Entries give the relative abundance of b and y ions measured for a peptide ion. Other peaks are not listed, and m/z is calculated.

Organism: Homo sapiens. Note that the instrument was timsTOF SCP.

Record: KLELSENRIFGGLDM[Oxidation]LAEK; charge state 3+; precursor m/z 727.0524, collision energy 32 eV
371.2289  21 "b3"
542.3115  69 "b9++"
605.3128  8 "y11++"
607.3120  88 "y5"
644.3564  20 "b11++"
683.3634  25 "y12++"
700.3876  56 "b6"
722.3389  18 "y6"
786.9227  28 "b14++"
860.4404  87 "b15++"
892.4445  46 "y8"
904.9642  59 "y16++"
916.9824  70 "b16++"
949.4659  44 "y9"
952.5009  100 "b17++"
969.4855  82 "y17++"
1026.0275  100 "y18++"

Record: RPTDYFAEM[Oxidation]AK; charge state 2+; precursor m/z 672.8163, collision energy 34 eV
494.2279  31 "y4"
565.2650  99 "y5"
633.2991  100 "b5"
780.3675  54 "b6"
851.4046  53 "b7"
875.3968  62 "y7"
980.4472  60 "b8"
1188.5242  42 "y10"

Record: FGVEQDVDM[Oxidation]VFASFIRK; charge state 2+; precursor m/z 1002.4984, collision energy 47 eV
147.1128  8 "y1"
303.2139  8 "y2"
433.2082  37 "b4"
561.2667  8 "b5"
563.3664  11 "y4"
650.3984  62 "y5"
676.2937  52 "b6"
721.4355  40 "y6"
868.5040  40 "y7"
890.3890  67 "b8"
967.5724  100 "y8"
1114.6078  32 "y9"
1136.4928  20 "b10"

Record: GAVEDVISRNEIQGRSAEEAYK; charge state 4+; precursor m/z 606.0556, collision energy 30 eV
228.1343  17 "b3"
381.2133  90 "y3"
521.2698  7 "b10++"
626.3200  51 "y11++"
1010.4902  100 "y9"
1138.5487  35 "y10"

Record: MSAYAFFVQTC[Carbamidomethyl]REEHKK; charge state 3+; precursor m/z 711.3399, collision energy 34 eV
219.0798  62 "b2"
290.1169  61 "b3"
412.2667  61 "y3"
453.1802  22 "b4"
524.2173  19 "b5"
544.2693  47 "y8++"
608.2986  63 "y9++"
671.2858  49 "b6"
731.3670  58 "y11++"
731.8339  57 "b12++"
804.9012  100 "y12++"
818.3542  20 "b7"
840.4197  53 "y13++"
921.9514  95 "y14++"
929.4060  44 "b15++"
957.4700  64 "y15++"
1000.9860  98 "y16++"
1215.5898  33 "y9"
1314.6583  33 "y10"

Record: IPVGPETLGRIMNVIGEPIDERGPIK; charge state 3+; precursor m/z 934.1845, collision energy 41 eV
310.2125  79 "b3"
367.2340  58 "b4"
512.7929  100 "y9++"
699.4148  73 "y6"
795.9554  18 "b15++"
807.4611  10 "b8"
814.4418  31 "y7"
888.9875  94 "b17++"
937.5139  20 "b18++"
1024.5786  79 "y9"
1051.5693  98 "b20++"
1054.0883  8 "y19++"
1210.6426  53 "y11"
1217.6598  49 "y22++"

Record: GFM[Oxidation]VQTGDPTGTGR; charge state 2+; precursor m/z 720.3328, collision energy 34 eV
390.2096  56 "y4"
451.2010  16 "b4"
579.2595  81 "b5"
588.3100  19 "y6"
703.3370  71 "y7"
760.3584  71 "y8"
852.3557  100 "b8"
861.4061  63 "y9"
989.4647  41 "y10"
1088.5331  15 "y11"
1235.5685  38 "y12"

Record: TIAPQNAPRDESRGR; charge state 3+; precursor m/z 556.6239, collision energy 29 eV
215.1390  51 "b2"
286.1761  28 "b3"
302.6617  25 "y5++"
360.1752  52 "y6++"
475.2643  48 "b9++"
475.2736  43 "y4"
486.7521  48 "y8++"
522.2707  88 "y9++"
579.2921  8 "y10++"
604.3162  52 "y5"
643.3214  51 "y11++"
691.8478  100 "y12++"
718.8657  45 "b13++"
719.3431  29 "y6"
727.3664  70 "y13++"
1193.5909  35 "b11"

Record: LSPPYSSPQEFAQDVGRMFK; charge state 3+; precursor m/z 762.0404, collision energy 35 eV
425.2217  37 "y3"
526.2713  71 "y9++"
599.8055  100 "y10++"
638.3443  46 "y5"
820.3985  70 "y14++"
980.4982  39 "y8"
993.9725  88 "y17++"
1042.4989  81 "y18++"

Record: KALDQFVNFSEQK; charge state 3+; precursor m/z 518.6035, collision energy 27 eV
404.2140  32 "y3"
491.2460  67 "y4"
532.2822  75 "b9++"
556.3090  49 "b5"
638.3144  38 "y5"
703.3774  100 "b6"
752.3574  25 "y6"
802.4457  41 "b7"

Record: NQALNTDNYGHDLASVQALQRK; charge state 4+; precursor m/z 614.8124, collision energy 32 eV
243.1088  68 "b2"
308.2005  37 "y5++"
314.1459  38 "b3"
431.2725  44 "y3"
465.2800  57 "y8++"
544.3566  87 "y4"
614.8541  67 "y11++"
615.3937  100 "y5"
683.3835  78 "y12++"
711.8942  80 "y13++"
743.4523  31 "y6"
793.4259  53 "y14++"
907.9608  54 "y16++"
958.4847  60 "y17++"
1072.0482  69 "y19++"
1228.7008  41 "y11"

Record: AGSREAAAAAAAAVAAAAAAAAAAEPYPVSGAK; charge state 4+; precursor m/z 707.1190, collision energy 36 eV
357.6801  88 "b8++"
393.1987  35 "b9++"
409.7240  100 "y8++"
428.7172  90 "b10++"
464.2358  89 "b11++"
499.7543  50 "b12++"
535.2729  75 "b13++"
558.3246  37 "y6"
572.2787  45 "b6"
584.8071  15 "b14++"
616.3195  58 "y13++"
643.3158  51 "b7"
714.3529  56 "b8"
785.3900  44 "b9"
818.4407  67 "y8"
856.4272  26 "b10"
927.4643  45 "b11"
998.5014  84 "b12"
1018.5204  64 "y10"
1160.5946  41 "y12"
1231.6317  32 "y13"

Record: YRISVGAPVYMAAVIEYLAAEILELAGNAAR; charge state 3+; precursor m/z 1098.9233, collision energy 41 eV
431.2361  100 "y4"
433.2558  66 "b3"
488.2576  75 "y5"
559.2947  63 "y6"
672.3787  80 "y7"
801.4213  49 "y8"
914.5054  92 "y9"
1027.5895  8 "y10"
1070.0690  56 "b20++"
1134.5903  75 "b21++"
1191.1323  70 "b22++"